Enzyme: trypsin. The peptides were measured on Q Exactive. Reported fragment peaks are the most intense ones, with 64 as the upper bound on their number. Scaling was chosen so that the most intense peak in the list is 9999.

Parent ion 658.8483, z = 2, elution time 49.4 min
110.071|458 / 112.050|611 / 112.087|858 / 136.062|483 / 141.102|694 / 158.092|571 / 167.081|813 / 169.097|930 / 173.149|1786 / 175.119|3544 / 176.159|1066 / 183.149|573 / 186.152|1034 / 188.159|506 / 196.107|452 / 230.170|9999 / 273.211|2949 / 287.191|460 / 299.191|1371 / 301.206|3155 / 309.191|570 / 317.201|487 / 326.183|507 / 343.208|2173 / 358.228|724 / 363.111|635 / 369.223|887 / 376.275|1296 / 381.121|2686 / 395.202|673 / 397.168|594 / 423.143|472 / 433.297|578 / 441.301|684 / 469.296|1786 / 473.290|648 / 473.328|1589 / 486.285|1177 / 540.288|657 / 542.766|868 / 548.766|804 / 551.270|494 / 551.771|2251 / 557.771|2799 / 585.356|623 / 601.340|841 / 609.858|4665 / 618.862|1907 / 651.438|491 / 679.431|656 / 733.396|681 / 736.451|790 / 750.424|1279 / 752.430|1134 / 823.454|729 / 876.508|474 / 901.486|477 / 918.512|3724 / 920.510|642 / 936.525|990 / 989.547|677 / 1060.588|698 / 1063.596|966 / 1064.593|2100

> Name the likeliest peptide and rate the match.
(tmt)-APAPLGAS(ph)PAR
Probability: 0.99
Alternative assignments: none

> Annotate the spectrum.
cleaved tag 230.170; precursor-H3PO4++ 609.858; y10-H3PO4 918.512; y1 175.119; b1 301.206; a1 273.211; y3 343.208; b3 469.296; y8-H3PO4 750.424; immonium R-NH3 112.087; b6 736.451; a3 441.301; y6-H3PO4 540.288; b5 679.431; y1-NH3 158.092; y3-NH3 326.183; a5 651.438; b8-H3PO4 876.508

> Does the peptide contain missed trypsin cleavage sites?
Count: 0.